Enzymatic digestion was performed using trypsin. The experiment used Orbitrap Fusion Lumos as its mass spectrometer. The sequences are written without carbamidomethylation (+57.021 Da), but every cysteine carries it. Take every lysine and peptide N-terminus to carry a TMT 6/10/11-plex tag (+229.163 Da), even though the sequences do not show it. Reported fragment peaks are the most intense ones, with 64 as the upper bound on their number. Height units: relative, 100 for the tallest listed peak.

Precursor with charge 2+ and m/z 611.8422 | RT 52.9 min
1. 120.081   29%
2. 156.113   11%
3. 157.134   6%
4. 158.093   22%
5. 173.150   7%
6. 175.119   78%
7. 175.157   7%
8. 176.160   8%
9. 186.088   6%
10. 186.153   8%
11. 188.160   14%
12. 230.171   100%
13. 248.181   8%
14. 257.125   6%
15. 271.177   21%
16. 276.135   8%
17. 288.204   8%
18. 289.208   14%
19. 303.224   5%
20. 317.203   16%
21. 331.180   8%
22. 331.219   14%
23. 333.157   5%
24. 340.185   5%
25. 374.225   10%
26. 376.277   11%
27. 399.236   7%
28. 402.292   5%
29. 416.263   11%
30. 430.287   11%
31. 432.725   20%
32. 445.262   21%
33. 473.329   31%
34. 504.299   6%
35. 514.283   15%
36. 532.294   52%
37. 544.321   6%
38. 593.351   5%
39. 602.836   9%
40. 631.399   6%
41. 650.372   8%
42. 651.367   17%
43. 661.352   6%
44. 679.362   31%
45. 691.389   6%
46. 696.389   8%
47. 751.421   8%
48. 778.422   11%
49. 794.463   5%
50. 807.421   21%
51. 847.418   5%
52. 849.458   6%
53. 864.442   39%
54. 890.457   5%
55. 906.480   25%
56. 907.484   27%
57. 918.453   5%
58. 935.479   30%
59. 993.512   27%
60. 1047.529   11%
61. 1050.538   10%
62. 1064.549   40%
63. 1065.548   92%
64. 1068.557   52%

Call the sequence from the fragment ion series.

Neutral precursor mass: 1221.670 Da, from m/z 611.8422 at charge 2+.

y series, read from the C-terminus, beginning at water plus a proton (19.018):
y1 175.119: +156.101 = R
y2 288.204: +113.085 = L/I
y? 416.263: +128.059 = tentatively Q, or A + G, order unknown
y? 544.321: +128.058 = Q
y? 691.389: +147.068 = F
y? 778.422: +87.033 = S
y? 849.458: +71.036 = A
y? 906.480: +57.022 = G
MH+ minus the last y ion: 316.20 = S with the terminal +229.16

b ions read from the N-terminal end; the starting point is a proton (1.007):
b1 317.203: +316.196 = S with the terminal +229.16
b2 374.225: +57.022 = G
b3 445.262: +71.037 = A
b4 532.294: +87.032 = S
b5 679.362: +147.068 = F
b6 807.421: +128.059 = Q
b7 864.442: +57.021 = G
b8 935.479: +71.037 = A
End of the b ladder to MH+ - H2O: 269.19 = tentatively L/I + R, order unknown

Peptide match SGASFQGALR; calc. mass 1221.667 Da. Telling L from I takes more than these masses.

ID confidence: almost certain, 99%
Peak assignments:
- tag ion, 230.171
- y1, 175.119
- b4, 532.294
- b7, 864.442
- b5, 679.362
- b8, 935.479
- imm F, 120.081
- a8, 907.484
- y9, 906.480
- y1-NH3, 158.093
- b6, 807.421
- y2-NH3, 271.177
- b3, 445.262
- a5, 651.367
- b1, 317.203
- b4-H2O, 514.283
- a1, 289.208
- y4, 416.263
- y7, 778.422
- b2, 374.225
- prec-H2O²⁺, 602.836
- y2, 288.204
- internal FQ, 276.135
- y4-NH3, 399.236
- y6, 691.389
- internal QGA, 257.125
- y8, 849.458
- y5, 544.321
- internal QG, 186.088
- a4, 504.299
- b5-H2O, 661.352
- b8-NH3, 918.453
- b7-NH3, 847.418
- internal FQG, 333.157